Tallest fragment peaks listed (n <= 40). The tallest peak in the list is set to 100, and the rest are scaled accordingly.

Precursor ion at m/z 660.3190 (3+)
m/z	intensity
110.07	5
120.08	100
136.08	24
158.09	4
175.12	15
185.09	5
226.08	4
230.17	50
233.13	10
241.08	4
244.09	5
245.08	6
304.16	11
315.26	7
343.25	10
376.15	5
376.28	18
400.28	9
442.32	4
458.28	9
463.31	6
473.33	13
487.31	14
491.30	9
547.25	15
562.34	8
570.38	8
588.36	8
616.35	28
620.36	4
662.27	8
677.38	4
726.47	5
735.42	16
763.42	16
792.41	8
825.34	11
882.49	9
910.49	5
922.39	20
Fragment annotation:
- 175.12: y1
- 304.16: y2
- 547.25: y4
- 662.27: y5
- 825.34: y6
- 922.39: y7
- 487.31: b2
- 616.35: b3
- 763.42: b4
- 910.49: b5
- 158.09: y1-NH3
- 588.36: a3
- 735.42: a4
- 882.49: a5
- 226.08: NE-H2O internal
- 244.09: NE internal
- 376.15: PYD internal
- 120.08: F immonium
- 136.08: Y immonium
- 230.17: tag ion
Top candidate: K(tmt)EEFFFPYDNEER (95%)
Modifications: a TMT 6/10/11-plex tag on K1 | Formula: C89[13C]4H128N19[15N]O28 | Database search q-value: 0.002 | Protein's organism: Pisum sativum | Observed mass: 1977.935 Da | Stretches of unproven order: K1-E2, N10-E11

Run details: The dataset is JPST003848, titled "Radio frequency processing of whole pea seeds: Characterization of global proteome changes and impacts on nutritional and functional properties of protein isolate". Sample organism: Lathyrus oleraceus subsp. oleraceus. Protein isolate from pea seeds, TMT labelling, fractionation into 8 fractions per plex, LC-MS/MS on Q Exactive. Experimental condition: material: seed protein isolate. Enzyme used for proteolysis: trypsin. MS/MS on Q Exactive, fragmentation by HCD.